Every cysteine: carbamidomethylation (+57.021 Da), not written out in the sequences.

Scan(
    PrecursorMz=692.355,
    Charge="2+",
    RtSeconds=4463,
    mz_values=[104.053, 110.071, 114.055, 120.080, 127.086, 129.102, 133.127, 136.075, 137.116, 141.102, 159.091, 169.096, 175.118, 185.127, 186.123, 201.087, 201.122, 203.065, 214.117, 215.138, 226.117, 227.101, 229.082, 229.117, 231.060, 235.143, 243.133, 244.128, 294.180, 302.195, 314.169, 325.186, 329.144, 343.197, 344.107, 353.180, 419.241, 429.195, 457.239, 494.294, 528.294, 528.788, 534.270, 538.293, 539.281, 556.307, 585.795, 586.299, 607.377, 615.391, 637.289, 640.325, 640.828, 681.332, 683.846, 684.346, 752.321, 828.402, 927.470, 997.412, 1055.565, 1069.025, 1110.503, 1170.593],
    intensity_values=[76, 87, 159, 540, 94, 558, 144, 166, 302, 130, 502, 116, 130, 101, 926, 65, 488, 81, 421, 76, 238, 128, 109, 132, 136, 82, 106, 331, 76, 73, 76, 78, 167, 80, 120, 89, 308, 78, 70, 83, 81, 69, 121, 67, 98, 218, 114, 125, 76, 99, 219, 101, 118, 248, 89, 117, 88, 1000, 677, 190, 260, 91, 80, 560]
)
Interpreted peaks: 175.118 y1 +R; 419.241 y3 +LM; 534.270 y4 +D; 681.332 y5 +F; 828.402 y6 +F; 927.470 y7 +V; 1055.565 y8 +K; 1170.593 y9 +D; 585.795 y9++; 214.117 b2 +NV; 329.144 b3 +D; 457.239 b4 +K; 556.307 b5 +V; 538.293 b5-H2O; 539.281 b5-NH3; 186.123 a2; 683.846 parent-NH3++; 201.122 internal DL-CO; 229.117 internal DL; 244.128 internal DK; 343.197 internal VDK; 104.053 imm M; 120.080 imm F; 586.299 y9++ 13C; 684.346 parent-NH3++ 13C
Call: NVDKVFFDLMR [high, 99%]
PTMs: none; Molecular formula: C63H98N16O17S; Matched intensity: 58%; Cleavages seen: 8 of 10; Order not shown by the fragments: N1-V2, L9-M10

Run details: The sample originates from Homo sapiens. Recorded for this sample: extract: whole proteome; method: triplex SILAC (light/medium/heavy), basic reversed-phase fractionation, Q Exactive; silac mix: light lenalidomide 1 uM, medium lenalidomide 10 uM, heavy DMSO; fraction: 22. MS/MS fragmentation: HCD.